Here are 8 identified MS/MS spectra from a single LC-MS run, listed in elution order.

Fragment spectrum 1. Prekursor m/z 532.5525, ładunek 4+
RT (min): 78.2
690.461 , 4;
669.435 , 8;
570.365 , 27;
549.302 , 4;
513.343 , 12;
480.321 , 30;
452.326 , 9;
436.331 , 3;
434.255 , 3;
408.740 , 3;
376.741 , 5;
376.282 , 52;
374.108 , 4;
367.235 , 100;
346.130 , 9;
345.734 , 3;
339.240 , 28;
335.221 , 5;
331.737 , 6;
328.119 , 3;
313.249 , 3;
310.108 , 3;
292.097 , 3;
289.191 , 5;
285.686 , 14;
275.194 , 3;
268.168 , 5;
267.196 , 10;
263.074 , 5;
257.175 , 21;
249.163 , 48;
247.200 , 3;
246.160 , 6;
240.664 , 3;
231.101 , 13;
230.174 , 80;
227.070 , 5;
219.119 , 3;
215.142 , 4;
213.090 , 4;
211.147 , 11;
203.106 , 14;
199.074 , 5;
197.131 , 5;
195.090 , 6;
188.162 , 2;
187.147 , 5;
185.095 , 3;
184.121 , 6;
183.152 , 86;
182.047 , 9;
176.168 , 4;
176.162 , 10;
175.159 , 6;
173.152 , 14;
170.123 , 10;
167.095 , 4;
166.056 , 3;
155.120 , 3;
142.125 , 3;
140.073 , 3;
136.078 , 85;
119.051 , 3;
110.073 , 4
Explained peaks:
y1 376.282
y2 513.343
y2²⁺ 257.175
y3 570.365
y3²⁺ 285.686
y4 669.435
y4²⁺ 335.221
y5²⁺ 408.740
b1 367.235
b1²⁺ 184.121
b2 480.321
b2²⁺ 240.664
b3²⁺ 289.191
b4 690.461
b4²⁺ 345.734
y5-CH4SO²⁺ 376.741
a1 339.240
a2 452.326
GH-CO internal 167.095
IP-CO internal 183.152
IT-CO internal 187.147
GH internal 195.090
IT-H2O internal 197.131
TE-CO internal 203.106
IP internal 211.147
TE-H2O internal 213.090
IT internal 215.142
TE internal 231.101
DM(ox) internal 263.074
TED-H2O internal 328.119
TED internal 346.130
H immonium 110.073
Y immonium 136.078
intact tag 230.174
Leading candidate: (tmt)-HIPIYITEDM(ox)VGHK(tmt)
Confidence: high, 99%
Error: +9.8 ppm
Matched intensity: 78%

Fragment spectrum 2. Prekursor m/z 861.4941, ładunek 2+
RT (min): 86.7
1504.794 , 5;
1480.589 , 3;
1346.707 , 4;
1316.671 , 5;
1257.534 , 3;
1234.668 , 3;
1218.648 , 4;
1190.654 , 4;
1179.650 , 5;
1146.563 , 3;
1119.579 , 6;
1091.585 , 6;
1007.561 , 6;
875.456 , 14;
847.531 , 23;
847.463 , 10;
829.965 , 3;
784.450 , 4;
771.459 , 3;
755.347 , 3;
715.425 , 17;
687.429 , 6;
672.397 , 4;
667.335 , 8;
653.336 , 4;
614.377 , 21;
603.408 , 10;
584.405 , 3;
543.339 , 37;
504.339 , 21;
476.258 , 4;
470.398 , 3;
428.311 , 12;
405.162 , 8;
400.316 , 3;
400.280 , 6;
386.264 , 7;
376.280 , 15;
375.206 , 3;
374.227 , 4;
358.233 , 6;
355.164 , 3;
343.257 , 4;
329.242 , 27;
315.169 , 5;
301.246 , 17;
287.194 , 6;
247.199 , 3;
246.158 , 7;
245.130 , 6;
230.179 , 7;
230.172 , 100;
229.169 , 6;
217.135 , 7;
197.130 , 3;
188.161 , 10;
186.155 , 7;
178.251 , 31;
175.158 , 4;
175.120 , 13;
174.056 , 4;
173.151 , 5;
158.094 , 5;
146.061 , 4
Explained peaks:
y1 376.280
y2 504.339
y3 603.408
y5 847.531
y6 1007.561
y8 1179.650
b1 329.242
b2 428.311
b3 543.339
b4 614.377
b5 715.425
b6 875.456
b8 1119.579
b9 1218.648
b10 1346.707
y7-NH3 1091.585
a1 301.246
a2 400.316
a5 687.429
a6 847.463
a9 1190.654
PF-CO internal 217.135
PF internal 245.130
FVQ internal 375.206
C(cam)PF internal 405.162
intact tag 230.172
Leading candidate: (tmt)-VVDATC(cam)PFVQK(tmt)
Confidence: high, 99%
Error: +8.6 ppm
Matched intensity: 65%

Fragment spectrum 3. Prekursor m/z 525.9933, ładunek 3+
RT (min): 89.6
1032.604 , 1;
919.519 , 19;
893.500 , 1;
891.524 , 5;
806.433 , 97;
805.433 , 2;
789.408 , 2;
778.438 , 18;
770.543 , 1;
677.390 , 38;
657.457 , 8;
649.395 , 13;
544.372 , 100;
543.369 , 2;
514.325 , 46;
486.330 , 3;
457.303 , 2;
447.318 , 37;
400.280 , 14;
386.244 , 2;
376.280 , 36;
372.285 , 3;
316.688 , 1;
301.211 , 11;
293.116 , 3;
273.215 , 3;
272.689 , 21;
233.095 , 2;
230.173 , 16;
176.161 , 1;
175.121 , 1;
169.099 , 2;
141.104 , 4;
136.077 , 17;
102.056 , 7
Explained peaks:
y1 376.280
y2 447.318
y3 544.372
y3²⁺ 272.689
y4 657.457
y5 770.543
b1 301.211
b2 400.280
b3 514.325
b4 677.390
b5 806.433
b6 919.519
b7 1032.604
b5-NH3 789.408
a1 273.215
a2 372.285
a3 486.330
a4 649.395
a5 778.438
a6 891.524
PA-CO internal 141.104
PA internal 169.099
YE internal 293.116
E immonium 102.056
Y immonium 136.077
intact tag 230.173
Leading candidate: (tmt)-AVNYEILPAK(tmt)
Confidence: high, 99%
Error: +9.1 ppm
Matched intensity: 97%

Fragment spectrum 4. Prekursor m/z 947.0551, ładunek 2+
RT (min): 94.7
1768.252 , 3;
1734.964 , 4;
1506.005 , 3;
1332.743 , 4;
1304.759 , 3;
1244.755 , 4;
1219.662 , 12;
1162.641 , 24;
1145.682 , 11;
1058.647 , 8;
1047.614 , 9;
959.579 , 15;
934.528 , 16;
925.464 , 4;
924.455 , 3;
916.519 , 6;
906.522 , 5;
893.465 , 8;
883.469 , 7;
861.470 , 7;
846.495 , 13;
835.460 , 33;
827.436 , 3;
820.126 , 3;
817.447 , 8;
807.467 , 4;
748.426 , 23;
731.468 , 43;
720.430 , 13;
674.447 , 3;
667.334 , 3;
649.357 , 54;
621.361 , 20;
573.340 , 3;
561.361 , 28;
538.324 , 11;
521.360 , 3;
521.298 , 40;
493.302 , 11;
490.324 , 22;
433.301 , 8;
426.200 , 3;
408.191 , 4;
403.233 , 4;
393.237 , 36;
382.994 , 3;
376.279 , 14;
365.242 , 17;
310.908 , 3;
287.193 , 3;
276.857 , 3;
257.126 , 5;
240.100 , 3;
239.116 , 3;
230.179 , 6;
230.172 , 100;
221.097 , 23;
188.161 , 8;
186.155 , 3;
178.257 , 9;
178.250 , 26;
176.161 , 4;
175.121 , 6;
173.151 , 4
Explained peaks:
y1 376.279
y2 433.301
y3 490.324
y4 561.361
y5 674.447
y6 731.468
y7 846.495
y8 959.579
y9 1058.647
y10 1145.682
y10²⁺ 573.340
y11 1244.755
b1 393.237
b2 521.298
b3 649.357
b4 748.426
b5 835.460
b6 934.528
b7 1047.614
b8 1162.641
b9 1219.662
b10 1332.743
b5-H2O 817.447
b6-H2O 916.519
a1 365.242
a2 493.302
a3 621.361
a4 720.430
a5 807.467
a10 1304.759
QQ internal 257.126
intact tag 230.172
Leading candidate: (tmt)-YQQVSVLDGIAGGK(tmt)
Confidence: high, 99%
Error: +9.7 ppm
Matched intensity: 77%

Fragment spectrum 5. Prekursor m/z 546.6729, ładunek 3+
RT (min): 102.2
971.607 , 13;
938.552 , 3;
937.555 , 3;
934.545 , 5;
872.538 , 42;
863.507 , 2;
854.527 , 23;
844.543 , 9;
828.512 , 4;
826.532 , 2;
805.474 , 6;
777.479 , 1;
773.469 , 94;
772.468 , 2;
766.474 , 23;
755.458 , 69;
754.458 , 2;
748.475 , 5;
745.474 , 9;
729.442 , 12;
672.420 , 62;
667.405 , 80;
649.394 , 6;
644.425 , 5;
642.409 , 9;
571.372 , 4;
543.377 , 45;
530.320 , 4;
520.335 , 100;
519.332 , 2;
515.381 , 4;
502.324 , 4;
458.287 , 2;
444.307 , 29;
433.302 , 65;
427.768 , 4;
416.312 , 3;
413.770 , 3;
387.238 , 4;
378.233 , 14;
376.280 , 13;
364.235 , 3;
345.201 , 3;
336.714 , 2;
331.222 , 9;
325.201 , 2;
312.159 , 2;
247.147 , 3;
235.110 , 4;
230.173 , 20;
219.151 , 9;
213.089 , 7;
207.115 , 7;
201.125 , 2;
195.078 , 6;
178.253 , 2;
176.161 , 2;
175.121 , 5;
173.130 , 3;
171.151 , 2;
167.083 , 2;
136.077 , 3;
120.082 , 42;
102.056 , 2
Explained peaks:
y1 376.280
y2 433.302
y3 520.335
y4 667.405
y5 766.474
b1 331.222
b2 444.307
b3 543.377
b4 672.420
b5 773.469
b6 872.538
b7 971.607
y3-H2O 502.324
y4-H2O 649.394
y4-H2O²⁺ 325.201
b5-H2O 755.458
b6-H2O 854.527
a2 416.312
a3 515.381
a4 644.425
a5 745.474
a6 844.543
TV-CO internal 173.130
TV internal 201.125
FS-CO internal 207.115
VF-CO internal 219.151
FS internal 235.110
VF internal 247.147
E immonium 102.056
F immonium 120.082
intact tag 230.173
Leading candidate: (tmt)-TLVETVVFSGK(tmt)
Confidence: high, 99%
Error: +9.9 ppm
Matched intensity: 86%

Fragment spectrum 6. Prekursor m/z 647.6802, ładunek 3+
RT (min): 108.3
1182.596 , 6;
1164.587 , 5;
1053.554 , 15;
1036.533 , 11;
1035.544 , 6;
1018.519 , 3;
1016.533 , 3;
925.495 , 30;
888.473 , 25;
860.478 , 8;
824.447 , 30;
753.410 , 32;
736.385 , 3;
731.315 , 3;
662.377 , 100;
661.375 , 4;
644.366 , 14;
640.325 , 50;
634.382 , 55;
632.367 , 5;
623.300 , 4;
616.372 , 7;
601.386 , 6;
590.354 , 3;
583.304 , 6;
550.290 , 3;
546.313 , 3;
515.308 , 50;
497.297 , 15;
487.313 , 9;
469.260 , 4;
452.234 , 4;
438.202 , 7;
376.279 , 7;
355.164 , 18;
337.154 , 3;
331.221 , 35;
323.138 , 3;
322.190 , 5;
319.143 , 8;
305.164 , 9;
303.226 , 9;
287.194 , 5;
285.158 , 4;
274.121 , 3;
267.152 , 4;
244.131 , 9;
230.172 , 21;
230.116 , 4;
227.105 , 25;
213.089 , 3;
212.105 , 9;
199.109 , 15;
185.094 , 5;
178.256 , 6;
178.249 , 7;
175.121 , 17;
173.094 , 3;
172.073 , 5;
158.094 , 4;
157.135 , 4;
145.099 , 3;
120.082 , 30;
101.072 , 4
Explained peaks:
y1 175.121
y2 322.190
y3 469.260
y4 583.304
y5 640.325
y6 753.410
y7 824.447
y8 925.495
y9 1053.554
y10 1182.596
b1 331.221
b3 515.308
b4 662.377
b6 888.473
b7 1016.533
y1-NH3 158.094
y2-NH3 305.164
y3-NH3 452.234
y5-NH3 623.300
y6-NH3 736.385
y9-H2O 1035.544
y9-NH3 1036.533
y10-H2O 1164.587
b3-H2O 497.297
b4-H2O 644.366
a1 303.226
a3 487.313
a4 634.382
a6 860.478
TA-CO internal 145.099
GN internal 172.073
TA internal 173.094
PS internal 185.094
PE-CO internal 199.109
QT-H2O internal 212.105
PE internal 227.105
QT internal 230.116
IGN internal 285.158
GNF internal 319.143
PEQ-H2O internal 337.154
PEQ internal 355.164
Q immonium 101.072
F immonium 120.082
intact tag 230.172
Leading candidate: (tmt)-TPSFPEQTAIGNFFR
Confidence: high, 99%
Error: +9.9 ppm
Matched intensity: 88%

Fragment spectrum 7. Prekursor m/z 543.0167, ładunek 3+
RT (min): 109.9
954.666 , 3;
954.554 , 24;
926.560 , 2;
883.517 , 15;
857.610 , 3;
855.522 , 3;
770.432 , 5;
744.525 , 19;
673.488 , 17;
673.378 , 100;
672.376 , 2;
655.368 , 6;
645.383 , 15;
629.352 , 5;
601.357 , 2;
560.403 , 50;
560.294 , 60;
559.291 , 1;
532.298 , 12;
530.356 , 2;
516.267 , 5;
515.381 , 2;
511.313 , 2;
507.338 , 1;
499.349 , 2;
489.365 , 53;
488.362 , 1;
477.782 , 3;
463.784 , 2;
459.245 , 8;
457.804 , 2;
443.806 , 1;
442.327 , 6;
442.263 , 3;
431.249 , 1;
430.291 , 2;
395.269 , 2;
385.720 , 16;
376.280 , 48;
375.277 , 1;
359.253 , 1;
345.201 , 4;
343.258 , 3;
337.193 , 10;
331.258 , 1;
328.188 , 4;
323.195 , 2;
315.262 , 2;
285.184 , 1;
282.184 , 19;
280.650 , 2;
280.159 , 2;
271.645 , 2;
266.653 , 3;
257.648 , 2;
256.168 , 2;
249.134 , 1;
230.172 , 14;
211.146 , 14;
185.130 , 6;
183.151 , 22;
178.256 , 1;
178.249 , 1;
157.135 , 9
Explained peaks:
y1 376.280
y2 489.365
y3 560.403
y4 673.488
y5 744.525
y6 857.610
y7 954.666
b1 345.201
b2 459.245
b3 560.294
b4 673.378
b5 770.432
b6 883.517
b7 954.554
y1-NH3 359.253
b4-H2O 655.368
a2 431.249
a3 532.298
a4 645.383
a6 855.522
a7 926.560
IA-CO internal 157.135
LP-CO internal 183.151
IA internal 185.130
LP internal 211.146
ALA internal 256.168
PIA internal 282.184
LPIA internal 395.269
intact tag 230.172
Leading candidate: (tmt)-DNTLPIALALK(tmt)
Confidence: high, 99%
Error: +9.9 ppm
Matched intensity: 84%

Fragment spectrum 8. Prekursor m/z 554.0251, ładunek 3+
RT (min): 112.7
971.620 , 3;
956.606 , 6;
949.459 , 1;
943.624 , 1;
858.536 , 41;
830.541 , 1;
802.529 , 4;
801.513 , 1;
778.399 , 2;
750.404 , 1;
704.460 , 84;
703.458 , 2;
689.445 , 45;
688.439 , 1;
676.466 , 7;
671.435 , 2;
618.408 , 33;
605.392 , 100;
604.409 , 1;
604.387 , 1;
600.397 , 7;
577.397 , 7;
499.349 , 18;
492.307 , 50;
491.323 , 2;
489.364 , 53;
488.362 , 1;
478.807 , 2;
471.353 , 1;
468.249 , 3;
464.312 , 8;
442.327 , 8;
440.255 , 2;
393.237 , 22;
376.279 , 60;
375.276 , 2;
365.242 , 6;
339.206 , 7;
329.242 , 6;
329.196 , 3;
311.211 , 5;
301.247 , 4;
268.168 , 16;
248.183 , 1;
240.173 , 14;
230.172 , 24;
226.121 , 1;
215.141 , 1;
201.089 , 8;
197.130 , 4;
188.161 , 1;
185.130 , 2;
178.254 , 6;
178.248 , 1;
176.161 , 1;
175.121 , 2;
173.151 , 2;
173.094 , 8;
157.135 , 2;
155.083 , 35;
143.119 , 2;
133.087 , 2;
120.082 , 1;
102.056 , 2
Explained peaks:
y1 376.279
y2 489.364
y3 618.408
y4 689.445
y5 802.529
y7 956.606
y7²⁺ 478.807
b1 393.237
b2 492.307
b3 605.392
b4 704.460
b5 801.513
b6 858.536
b7 971.620
y2-H2O 471.353
y3-H2O 600.397
y4-H2O 671.435
a1 365.242
a2 464.312
a3 577.397
a4 676.466
a6 830.541
a7 943.624
PG internal 155.083
IA-CO internal 157.135
AE-CO internal 173.094
IA internal 185.130
VP internal 197.130
AE internal 201.089
PGI internal 268.168
PGIA internal 339.206
PGIAE internal 468.249
E immonium 102.056
intact tag 230.172
Leading candidate: (tmt)-YVLVPGIAELK(tmt)
Confidence: high, 99%
Error: +9.5 ppm
Matched intensity: 87%

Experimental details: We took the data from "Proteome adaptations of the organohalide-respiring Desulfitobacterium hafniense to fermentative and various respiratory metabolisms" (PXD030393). Sample source (organism): Desulfitobacterium hafniense DCB-2. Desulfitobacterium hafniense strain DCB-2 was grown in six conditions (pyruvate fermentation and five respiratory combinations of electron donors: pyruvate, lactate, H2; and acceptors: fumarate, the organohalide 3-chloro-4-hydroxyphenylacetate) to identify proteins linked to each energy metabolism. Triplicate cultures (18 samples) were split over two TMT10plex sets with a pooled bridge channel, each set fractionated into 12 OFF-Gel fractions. enzyme=trypsin. These are HCD spectra acquired on Orbitrap Fusion Lumos.